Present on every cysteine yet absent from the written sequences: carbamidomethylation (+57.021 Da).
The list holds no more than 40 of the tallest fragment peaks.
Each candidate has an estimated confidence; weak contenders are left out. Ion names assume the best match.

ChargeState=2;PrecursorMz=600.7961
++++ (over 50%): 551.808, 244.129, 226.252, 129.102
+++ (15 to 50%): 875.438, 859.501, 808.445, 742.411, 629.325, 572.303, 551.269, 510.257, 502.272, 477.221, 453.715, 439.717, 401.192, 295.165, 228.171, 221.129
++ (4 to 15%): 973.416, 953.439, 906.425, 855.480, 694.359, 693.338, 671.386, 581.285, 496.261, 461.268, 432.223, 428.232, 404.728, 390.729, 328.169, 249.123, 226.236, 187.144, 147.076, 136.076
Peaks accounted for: 295.165 [y2 +LY], 432.223 [y3 +H], 693.338 [y5 +NF], 973.416 [y7 +S(+79.97)I], 228.171 [b2 +VK], 906.425 [b7], 453.715 [b7^2+], 510.257 [b8^2+ +L], 875.438 [y7-H3PO4], 502.272 [y8-H3PO4^2+], 671.386 [b6-H3PO4], 808.445 [b7-H3PO4], 404.728 [b7-H3PO4^2+], 461.268 [b8-H3PO4^2+], 551.808 [p-H3PO4^2+], 136.076 [Y immonium]
Top hit: VKS(+79.97)INFHLY
Conf.: very high
Molecular formula: C54H82N13O16P | Calculated monoisotopic mass: 1199.5740 Da | Precursor error: +3.0 ppm | Bonds covered: 5 of 8 | Order not shown by the fragments: V1-K2, S3-I4, N5-F6

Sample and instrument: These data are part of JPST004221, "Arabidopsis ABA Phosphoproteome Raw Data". The sample material stems from Arabidopsis thaliana. Experimental condition: strain: Col-0; genotype: wild type; material: root; treatment: abscisic acid (ABA); dose: 50 µM; time: 0 min; extract: phosphopeptide enrichment (HAMMOC). Digested with trypsin. Note that the data were acquired on Q Exactive with HCD fragmentation.